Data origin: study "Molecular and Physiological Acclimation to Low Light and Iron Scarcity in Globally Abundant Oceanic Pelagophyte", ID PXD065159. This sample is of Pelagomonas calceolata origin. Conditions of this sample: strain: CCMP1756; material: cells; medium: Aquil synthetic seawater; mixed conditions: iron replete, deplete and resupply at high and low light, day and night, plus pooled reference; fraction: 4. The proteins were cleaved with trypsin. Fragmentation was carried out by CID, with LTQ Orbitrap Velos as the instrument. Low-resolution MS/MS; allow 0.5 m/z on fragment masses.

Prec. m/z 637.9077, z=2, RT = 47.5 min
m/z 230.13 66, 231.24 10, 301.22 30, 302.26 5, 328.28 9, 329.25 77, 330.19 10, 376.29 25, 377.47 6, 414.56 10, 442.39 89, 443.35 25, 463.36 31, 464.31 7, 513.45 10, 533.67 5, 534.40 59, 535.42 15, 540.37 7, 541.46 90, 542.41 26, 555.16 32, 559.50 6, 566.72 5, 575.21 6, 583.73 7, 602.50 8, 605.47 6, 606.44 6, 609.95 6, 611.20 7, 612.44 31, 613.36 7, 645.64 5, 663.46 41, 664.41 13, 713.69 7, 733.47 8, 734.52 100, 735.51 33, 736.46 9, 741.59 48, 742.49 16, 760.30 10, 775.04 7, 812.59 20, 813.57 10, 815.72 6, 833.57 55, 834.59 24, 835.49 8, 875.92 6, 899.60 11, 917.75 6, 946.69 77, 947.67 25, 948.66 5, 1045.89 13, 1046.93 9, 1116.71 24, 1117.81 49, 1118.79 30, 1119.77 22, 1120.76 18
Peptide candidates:
1. [TMT6plex]-VLVAEASK[TMT6plex] [near certain]
Precursor error: -0.2 ppm
Cleavages seen: 7 of 7
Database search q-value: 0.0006
Order not shown by the fragments: none
Peak assignments:
a1: 301.22
b1: 329.25
y1: 376.29
y1 isotope: 377.47
b2: 442.39
b2 isotope: 443.35
y2: 463.36
y2 isotope: 464.31
a3: 513.45
y3: 534.40
y3 isotope: 535.42
b3: 541.46
b3 isotope: 542.41
b4: 612.44
b4 isotope: 613.36
y4: 663.46
y4 isotope: 664.41
y5: 734.52
y5 isotope: 735.51
b5: 741.59
b5 isotope: 742.49
b6: 812.59
b6 isotope: 813.57
y6: 833.57
y6 isotope: 834.59
b7: 899.60
y7: 946.69
y7 isotope: 947.67